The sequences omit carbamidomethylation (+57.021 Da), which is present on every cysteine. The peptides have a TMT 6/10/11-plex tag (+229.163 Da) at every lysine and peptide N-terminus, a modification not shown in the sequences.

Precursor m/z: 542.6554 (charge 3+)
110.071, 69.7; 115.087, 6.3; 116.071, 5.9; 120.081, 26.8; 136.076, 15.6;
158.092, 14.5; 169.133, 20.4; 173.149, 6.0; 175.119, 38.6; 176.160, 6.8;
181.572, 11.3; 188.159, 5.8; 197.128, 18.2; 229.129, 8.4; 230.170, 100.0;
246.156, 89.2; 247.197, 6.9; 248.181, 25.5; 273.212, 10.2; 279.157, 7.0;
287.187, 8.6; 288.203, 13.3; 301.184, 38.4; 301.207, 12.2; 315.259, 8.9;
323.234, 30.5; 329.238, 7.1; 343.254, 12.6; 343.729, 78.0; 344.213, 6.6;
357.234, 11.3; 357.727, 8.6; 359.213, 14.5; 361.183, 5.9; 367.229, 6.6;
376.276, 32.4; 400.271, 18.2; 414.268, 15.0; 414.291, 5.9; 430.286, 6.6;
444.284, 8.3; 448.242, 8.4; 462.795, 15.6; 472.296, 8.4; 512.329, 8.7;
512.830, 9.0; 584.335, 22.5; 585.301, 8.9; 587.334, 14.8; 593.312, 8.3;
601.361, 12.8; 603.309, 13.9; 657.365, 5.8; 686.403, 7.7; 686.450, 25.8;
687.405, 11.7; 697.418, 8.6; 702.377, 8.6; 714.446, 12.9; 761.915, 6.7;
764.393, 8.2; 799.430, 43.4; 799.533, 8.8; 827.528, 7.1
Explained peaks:
y1 +R	175.12
y2 +A	246.16
y3 +D	361.18
y5 +LE	603.31
y6 +V	702.38
y7 +P	799.43
b3 +RTN	601.36
b3(2+)	301.18
b4 +I	714.45
b4(2+)	357.73
b5 +I	827.53
b5(2+)	414.27
b6(2+) +P	462.80
b7(2+) +V	512.33
y1-NH3	158.09
y2-NH3	229.13
y5-H2O	585.30
b3-NH3	584.34
b4-NH3	697.42
a4	686.45
a5	799.53
cleaved tag	230.17
b7(2+)+i	512.83
Ranking:
#1 RTNIIPVLEDAR (70%)
#2 RTNIIPVIEDAR (30%)
Measured neutral mass: 1624.944 Da

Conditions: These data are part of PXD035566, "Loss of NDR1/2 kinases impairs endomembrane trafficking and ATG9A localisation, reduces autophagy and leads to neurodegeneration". The biological material was derived from Mus musculus. Protease used: trypsin. Fragmentation was carried out by HCD, with Orbitrap Eclipse as the instrument.